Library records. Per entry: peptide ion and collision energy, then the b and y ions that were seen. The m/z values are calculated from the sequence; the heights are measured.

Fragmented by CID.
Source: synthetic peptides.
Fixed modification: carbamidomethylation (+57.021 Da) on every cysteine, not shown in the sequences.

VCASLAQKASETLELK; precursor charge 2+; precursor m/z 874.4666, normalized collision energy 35
[260.197, 14%][y2] [331.143, 16%][b3] [389.239, 19%][y3] [418.175, 3%][b4]
[445.745, 5%][y8 2+] [465.247, 8%][b9 2+] [502.324, 8%][y4] [509.793, 11%][y9 2+]
[531.260, 24%][b5] [573.285, 8%][b11 2+] [573.822, 16%][y10 2+] [602.297, 14%][b6]
[603.371, 51%][y5] [609.340, 8%][y11 2+] [623.808, 16%][b12 2+] [665.882, 14%][y12 2+]
[709.398, 49%][y13 2+] [730.355, 41%][b7] [732.414, 27%][y6] [744.872, 95%][b14 2+]
[801.414, 27%][b15 2+] [819.446, 70%][y7] [824.932, 81%][y15 2+] [858.450, 76%][b8]
[890.483, 70%][y8] [929.487, 32%][b9] [1016.519, 16%][b10] [1018.578, 68%][y9]
[1145.562, 24%][b11] [1146.636, 92%][y10] [1217.674, 100%][y11] [1246.610, 11%][b12]
[1330.758, 16%][y12] [1359.694, 16%][b13] [1417.790, 22%][y13] [1488.827, 65%][y14]
[1601.820, 22%][b15]

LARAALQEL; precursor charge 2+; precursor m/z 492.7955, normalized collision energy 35
[185.128, 6%][b2] [242.156, 2%][b5 2+] [261.145, 4%][y2] [298.698, 1%][b6 2+]
[341.230, 5%][b3] [362.727, 5%][b7 2+] [389.203, 5%][y3] [400.735, 2%][y7 2+]
[412.267, 5%][b4] [427.248, 100%][b8 2+] [436.253, 63%][y8 2+] [483.304, 44%][b5]
[502.287, 2%][y4] [573.324, 3%][y5] [596.388, 14%][b6] [644.361, 3%][y6]
[724.446, 24%][b7] [800.462, 18%][y7] [853.489, 17%][b8] [871.500, 10%][y8]

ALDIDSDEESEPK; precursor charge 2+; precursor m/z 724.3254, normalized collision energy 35
[244.166, 17%][y2] [300.155, 30%][b3] [373.208, 5%][y3] [413.239, 12%][b4]
[460.240, 10%][y4] [528.266, 16%][b5] [574.751, 2%][y10 2+] [589.283, 8%][y5]
[615.298, 6%][b6] [632.265, 13%][y11 2+] [688.807, 4%][y12 2+] [718.325, 3%][y6]
[833.352, 18%][y7] [859.368, 4%][b8] [920.384, 46%][y8] [988.411, 7%][b9]
[1035.411, 100%][y9] [1075.443, 8%][b10] [1148.495, 22%][y10] [1204.485, 23%][b11]
[1263.522, 36%][y11]

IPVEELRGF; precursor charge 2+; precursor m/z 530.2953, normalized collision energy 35
[211.144, 4%][b2] [310.213, 2%][b3] [379.209, 2%][y3] [419.245, 3%][b7 2+]
[425.227, 2%][y7 2+] [439.255, 2%][b4] [447.756, 1%][b8 2+] [473.753, 100%][y8 2+]
[492.293, 4%][y4] [568.298, 2%][b5] [621.336, 8%][y5] [750.378, 16%][y6]
[849.446, 14%][y7] [946.499, 8%][y8]

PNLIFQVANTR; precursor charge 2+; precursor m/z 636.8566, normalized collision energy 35
[212.103, 16%][b2] [276.167, 4%][y2] [325.187, 36%][b3] [390.210, 14%][y3]
[438.271, 19%][b4] [461.247, 28%][y4] [531.309, 1%][y9 2+] [560.315, 17%][y5]
[585.340, 12%][b5] [588.330, 2%][y10 2+] [688.374, 34%][y6] [713.398, 9%][b6]
[812.466, 14%][b7] [835.442, 100%][y7] [883.504, 8%][b8] [948.526, 36%][y8]
[997.547, 5%][b9] [1061.610, 17%][y9] [1098.594, 2%][b10] [1175.653, 2%][y10]

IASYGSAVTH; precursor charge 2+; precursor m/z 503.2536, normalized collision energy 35
[156.077, 1%][y1] [185.128, 21%][b2] [257.124, 3%][y2] [272.160, 9%][b3]
[356.193, 5%][y3] [411.193, 12%][y8 2+] [427.230, 7%][y4] [435.224, 5%][b4]
[446.712, 5%][y9 2+] [492.245, 3%][b5] [514.262, 9%][y5] [571.283, 51%][y6]
[579.277, 1%][b6] [650.314, 2%][b7] [734.347, 21%][y7] [749.383, 2%][b8]
[821.379, 100%][y8] [892.416, 10%][y9]

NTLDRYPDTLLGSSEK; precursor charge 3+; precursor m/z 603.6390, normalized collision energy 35
[216.098, 6%][b2] [310.666, 2%][y6 2+] [329.182, 4%][b3] [367.208, 2%][y7 2+]
[382.190, 1%][b6 2+] [417.732, 2%][y8 2+] [430.717, 1%][b7 2+] [444.209, 2%][b4]
[450.219, 3%][y4] [475.245, 2%][y9 2+] [488.230, 4%][b8 2+] [507.241, 44%][y5]
[523.772, 12%][y10 2+] [538.754, 8%][b9 2+] [595.296, 42%][b10 2+] [620.325, 30%][y6]
[651.838, 29%][b11 2+] [680.349, 3%][b12 2+] [683.354, 4%][y12 2+] [723.865, 5%][b13 2+]
[733.409, 8%][y7] [740.868, 42%][y13 2+] [763.373, 7%][b6] [767.381, 2%][b14 2+]
[797.410, 100%][y14 2+] [831.902, 5%][b15 2+] [834.457, 6%][y8] [847.933, 3%][y15 2+]
[949.484, 2%][y9] [975.453, 2%][b8] [1046.536, 2%][y10] [1189.585, 1%][b10]

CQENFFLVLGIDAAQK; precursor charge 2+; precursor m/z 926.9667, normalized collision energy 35
[289.096, 2%][b2] [346.208, 4%][y3] [417.246, 10%][y4] [418.139, 6%][b3]
[514.311, 4%][y10 2+] [532.182, 31%][b4] [645.357, 14%][y6] [661.379, 4%][y12 2+]
[679.250, 14%][b5] [702.378, 100%][y7] [782.922, 8%][y14 2+] [815.462, 90%][y8]
[826.319, 14%][b6] [846.951, 4%][y15 2+] [914.531, 43%][y9] [939.403, 10%][b7]
[1027.615, 35%][y10] [1038.471, 35%][b8] [1151.555, 41%][b9] [1174.683, 47%][y11]
[1208.577, 12%][b10] [1321.661, 35%][b11] [1435.794, 12%][y13] [1436.688, 8%][b12]
[1507.725, 4%][b13] [1564.837, 10%][y14] [1578.762, 6%][b14] [1706.821, 6%][b15]

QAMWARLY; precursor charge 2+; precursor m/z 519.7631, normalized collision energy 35
[182.081, 100%][y1] [200.103, 11%][b2] [295.165, 33%][y2] [331.143, 22%][b3]
[354.695, 33%][y5 2+] [420.215, 67%][y6 2+] [429.226, 67%][b7 2+] [451.266, 89%][y3]
[708.383, 78%][y5] [744.361, 11%][b6] [839.423, 44%][y6] [857.445, 56%][b7]

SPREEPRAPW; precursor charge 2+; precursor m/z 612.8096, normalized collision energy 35
[205.097, 3%][y1] [302.150, 18%][y2] [341.193, 4%][b3] [373.187, 5%][y3]
[378.195, 2%][y6 2+] [426.720, 31%][b7 2+] [442.717, 4%][y7 2+] [462.238, 7%][b8 2+]
[470.236, 12%][b4] [510.765, 12%][b9 2+] [520.767, 18%][y8 2+] [529.288, 3%][y4]
[569.294, 11%][y9 2+] [599.278, 93%][b5] [626.341, 100%][y5] [696.331, 1%][b6]
[755.383, 9%][y6] [852.432, 3%][b7] [884.426, 11%][y7] [1020.522, 2%][b9]